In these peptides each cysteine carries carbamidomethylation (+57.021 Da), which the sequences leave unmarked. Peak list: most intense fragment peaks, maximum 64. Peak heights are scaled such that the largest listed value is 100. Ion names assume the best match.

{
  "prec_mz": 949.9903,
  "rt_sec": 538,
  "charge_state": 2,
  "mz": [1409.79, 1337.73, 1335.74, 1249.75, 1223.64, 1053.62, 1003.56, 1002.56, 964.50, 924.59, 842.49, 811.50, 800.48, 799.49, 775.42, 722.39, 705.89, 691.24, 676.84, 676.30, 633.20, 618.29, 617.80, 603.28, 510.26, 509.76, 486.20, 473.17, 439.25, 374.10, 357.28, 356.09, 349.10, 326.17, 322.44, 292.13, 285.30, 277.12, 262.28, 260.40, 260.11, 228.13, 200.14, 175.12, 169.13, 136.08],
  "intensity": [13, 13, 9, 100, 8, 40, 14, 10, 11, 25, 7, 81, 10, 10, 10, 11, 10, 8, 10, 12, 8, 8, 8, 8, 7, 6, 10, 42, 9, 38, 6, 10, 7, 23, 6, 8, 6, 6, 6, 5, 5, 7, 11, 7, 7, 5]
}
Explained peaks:
- 175.12: y1
- 326.17: internal-PVE
- 439.25: internal-PVEI
- 811.50: y7
- 924.59: y8
- 1053.62: y9
- 1249.75: y11
- 1409.79: y12
Possible sequences:
1) CTEVCPVEIPLAELIR, probability 90%
Mods: only the fixed ones
Formula: C82H139N21O26S2
Mass error: +1.0 ppm
Matched intensity: 44%
Bonds covered: 6 of 15
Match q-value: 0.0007
Order not shown by the fragments: C1-V4, P6-V7, P10-I15

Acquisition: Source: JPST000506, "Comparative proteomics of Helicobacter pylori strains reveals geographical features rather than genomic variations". Sample details: organism: Helicobacter pylori. Protein cleavage by trypsin.